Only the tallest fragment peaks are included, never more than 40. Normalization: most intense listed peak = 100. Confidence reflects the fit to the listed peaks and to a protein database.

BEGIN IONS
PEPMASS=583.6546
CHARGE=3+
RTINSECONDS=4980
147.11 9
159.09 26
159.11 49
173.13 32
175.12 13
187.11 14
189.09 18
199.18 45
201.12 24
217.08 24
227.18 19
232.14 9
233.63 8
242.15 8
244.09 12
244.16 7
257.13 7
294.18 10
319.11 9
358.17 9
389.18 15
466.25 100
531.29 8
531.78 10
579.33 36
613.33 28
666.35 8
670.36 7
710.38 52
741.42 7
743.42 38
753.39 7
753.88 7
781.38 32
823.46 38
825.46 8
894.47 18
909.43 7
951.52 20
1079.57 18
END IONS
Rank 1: LLQDTVQQLMLPHGR, near certain, 99%
Formula: C76H129N23O22S
Monoisotopic mass: 1747.9403 Da
Bonds covered: 9 of 14
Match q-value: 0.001
Source protein: Telomerase protein component 1 (Tep1, O08653)
Residues: 1161-1175
Measured neutral mass: 1747.942 Da
Fragment annotation: {"int(TV-CO)": 173.13, "y1": 175.12, "int(DT-CO)": 189.09, "a2": 199.18, "int(TV)": 201.12, "int(DT)": 217.08, "b2": 227.18, "y2": 232.14, "y4++": 233.63, "int(LQ)": 242.15, "int(QD)": 244.09, "int(QQ)": 257.13, "y4": 466.25, "y9-NH3++": 531.78, "y5": 579.33, "y6": 710.38, "y7": 823.46, "y8": 951.52, "y9": 1079.57}

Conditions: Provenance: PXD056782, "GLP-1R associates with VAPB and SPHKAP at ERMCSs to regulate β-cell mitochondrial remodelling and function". Source species: Rattus norvegicus. Sample details: material: beta cell line (insulinoma cells); extract: anti-FLAG co-immunoprecipitate, on-bead tryptic digest. Digestion of the proteins employed trypsin. Which instrument and fragmentation? Q Exactive and HCD.